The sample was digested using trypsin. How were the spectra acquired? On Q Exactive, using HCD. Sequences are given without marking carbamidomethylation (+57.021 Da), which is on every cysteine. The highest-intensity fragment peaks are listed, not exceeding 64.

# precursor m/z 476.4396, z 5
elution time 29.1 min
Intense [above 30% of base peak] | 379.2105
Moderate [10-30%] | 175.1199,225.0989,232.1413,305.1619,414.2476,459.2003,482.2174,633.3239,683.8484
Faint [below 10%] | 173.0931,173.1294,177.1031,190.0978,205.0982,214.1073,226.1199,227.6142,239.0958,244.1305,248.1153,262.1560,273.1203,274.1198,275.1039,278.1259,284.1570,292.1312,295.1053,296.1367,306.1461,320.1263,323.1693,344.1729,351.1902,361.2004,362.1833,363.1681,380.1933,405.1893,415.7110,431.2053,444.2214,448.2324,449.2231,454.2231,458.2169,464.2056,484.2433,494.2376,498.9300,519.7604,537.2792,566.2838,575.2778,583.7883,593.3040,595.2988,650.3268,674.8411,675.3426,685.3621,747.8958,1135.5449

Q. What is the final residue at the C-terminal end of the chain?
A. R, that is, arginine.

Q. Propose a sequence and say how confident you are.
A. HSAWISSDKTVQAHETRPDGR (99%)

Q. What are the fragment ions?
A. 232.1413 = y2, 175.1199 = y1, 683.8484 = y12++, 482.2174 = b4, 633.3239 = y11++, 225.0989 = b2, 595.2988 = b5, 296.1367 = b3, 454.2231 = a4, 583.7883 = y10++, 519.7604 = y9++, 351.1902 = y6++, 484.2433 = y8++, 575.2778 = y10-NH3++, 566.2838 = y15+++, 415.7110 = y7++, 444.2214 = y4, 278.1259 = b3-H2O, 464.2056 = b4-H2O, 747.8958 = y13++, 498.9300 = y13+++, 674.8411 = y12-H2O++, 537.2792 = y14+++

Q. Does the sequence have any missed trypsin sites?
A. Count: 1. Location: after K9.

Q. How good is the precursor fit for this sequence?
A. The calculated m/z comes out at 476.4377, for an error of +3.9 ppm.